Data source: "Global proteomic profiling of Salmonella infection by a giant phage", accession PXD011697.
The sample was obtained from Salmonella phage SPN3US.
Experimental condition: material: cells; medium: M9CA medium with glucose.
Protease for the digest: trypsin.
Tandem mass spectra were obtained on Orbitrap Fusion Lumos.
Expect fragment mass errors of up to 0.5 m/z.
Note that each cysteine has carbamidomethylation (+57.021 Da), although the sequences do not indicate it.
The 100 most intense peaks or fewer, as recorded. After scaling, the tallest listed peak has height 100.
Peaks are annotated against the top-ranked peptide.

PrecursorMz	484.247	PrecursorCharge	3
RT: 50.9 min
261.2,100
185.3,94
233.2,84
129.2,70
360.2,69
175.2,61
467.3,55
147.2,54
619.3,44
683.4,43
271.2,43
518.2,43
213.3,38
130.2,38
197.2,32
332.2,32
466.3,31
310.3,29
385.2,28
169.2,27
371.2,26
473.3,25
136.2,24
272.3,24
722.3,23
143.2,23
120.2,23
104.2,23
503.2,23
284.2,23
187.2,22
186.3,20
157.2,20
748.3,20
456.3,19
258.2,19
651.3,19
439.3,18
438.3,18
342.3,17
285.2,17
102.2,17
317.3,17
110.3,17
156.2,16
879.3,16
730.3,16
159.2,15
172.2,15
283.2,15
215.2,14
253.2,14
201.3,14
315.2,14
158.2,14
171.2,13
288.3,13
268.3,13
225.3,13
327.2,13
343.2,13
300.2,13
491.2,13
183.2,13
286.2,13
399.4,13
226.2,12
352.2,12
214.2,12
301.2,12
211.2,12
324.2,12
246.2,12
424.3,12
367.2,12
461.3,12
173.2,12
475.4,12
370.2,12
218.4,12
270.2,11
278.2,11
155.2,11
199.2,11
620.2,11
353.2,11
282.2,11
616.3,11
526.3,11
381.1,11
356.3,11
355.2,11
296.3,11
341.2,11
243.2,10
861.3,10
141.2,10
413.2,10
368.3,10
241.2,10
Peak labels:
147.2: y1+ +K
332.2: y3+ +NA
461.3: y4+ +E
518.2: y5+ +G
619.3: y6+ +T
213.3: b2+ +IV
473.3: b4+ +PY
352.2: b6++ +VM
467.3: b8++ +ET
129.2: y1-H2O+
315.2: y3-NH3+
185.3: a2+
282.2: a3+
310.3: b3+ or y6++
104.2: imm M
136.2: imm Y
620.2: y6+ 13C
Match: IVPYVMETGENAK
Probability: 0.99
Chemical formula: C64H103N15O21S | Calculated monoisotopic mass: 1449.7174 Da | Matched intensity: 27% | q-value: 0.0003 | Order taken from the database: I1-V2, P3-Y4, V5-M6, N11-A12